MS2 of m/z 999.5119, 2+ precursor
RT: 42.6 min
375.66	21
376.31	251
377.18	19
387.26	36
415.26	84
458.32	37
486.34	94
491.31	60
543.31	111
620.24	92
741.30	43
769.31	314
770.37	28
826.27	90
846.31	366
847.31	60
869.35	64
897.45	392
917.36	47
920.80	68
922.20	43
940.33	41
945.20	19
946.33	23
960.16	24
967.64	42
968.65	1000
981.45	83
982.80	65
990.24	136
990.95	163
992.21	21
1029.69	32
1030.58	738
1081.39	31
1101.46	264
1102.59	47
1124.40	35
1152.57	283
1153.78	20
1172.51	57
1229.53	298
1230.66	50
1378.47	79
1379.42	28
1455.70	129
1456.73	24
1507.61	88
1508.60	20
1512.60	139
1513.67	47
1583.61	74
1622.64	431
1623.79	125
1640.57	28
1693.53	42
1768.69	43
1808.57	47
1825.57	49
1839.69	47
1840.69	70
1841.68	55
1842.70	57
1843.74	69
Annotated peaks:
m/z 376.31: y1+ +K[+229.1629]
m/z 491.31: y2+ +D
m/z 620.24: y3+ +E
m/z 846.31: y5+ +PE
m/z 917.36: y6+ +A
m/z 1030.58: y7+ +P[+15.9949]
m/z 1101.46: y8+ +A
m/z 1172.51: y9+ +A
m/z 1229.53: y10+ +G
m/z 1455.70: y12+ +PE
m/z 1512.60: y13+ +G
m/z 1583.61: y14+ +A
m/z 415.26: b2+ +[+229.1629]-GQ
m/z 486.34: b3+ +A
m/z 543.31: b4+ +G
m/z 769.31: b6+ +PE
m/z 826.27: b7+ +G
m/z 897.45: b8+ +A
m/z 968.65: b9+ +A
m/z 1081.39: b10+ +P[+15.9949]
m/z 1152.57: b11+ +A
m/z 1378.47: b13+ +PE
m/z 1507.61: b14+ +E
m/z 1622.64: b15+ +D
m/z 387.26: a2+
m/z 458.32: a3+
m/z 741.30: a6+
m/z 869.35: a8+
m/z 940.33: a9+
m/z 990.24: prec-H2O++
m/z 377.18: y1+ iso1
m/z 770.37: b6+ iso1
m/z 847.31: y5+ iso1
m/z 1102.59: y8+ iso1
m/z 1230.66: y10+ iso1
m/z 1379.42: b13+ iso1
m/z 1456.73: y12+ iso1
m/z 1508.60: b14+ iso1
m/z 1513.67: y13+ iso1
m/z 1623.79: b15+ iso1
Top hit: [+229.1629]-GQAGPEGAAP[+15.9949]APEEDK[+229.1629]
Certainty: 90%
Chemical formula: C79[13C]8H138N20[15N]2O31; Calculated mass: 1997.0107 Da; Precursor mass error: -0.7 ppm; Bonds covered: 12 of 15; Source protein: Hypoxia up-regulated protein 1 (Hyou1, Q9JKR6); Protein's organism: Mus musculus; Precursor neutral mass: 1997.009 Da

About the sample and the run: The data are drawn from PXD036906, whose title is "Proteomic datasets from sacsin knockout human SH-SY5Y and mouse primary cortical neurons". Sample from Mus musculus. Digestion protease: trypsin. Fragmentation technique: CID. Low-resolution MS/MS; allow 0.5 m/z on fragment masses.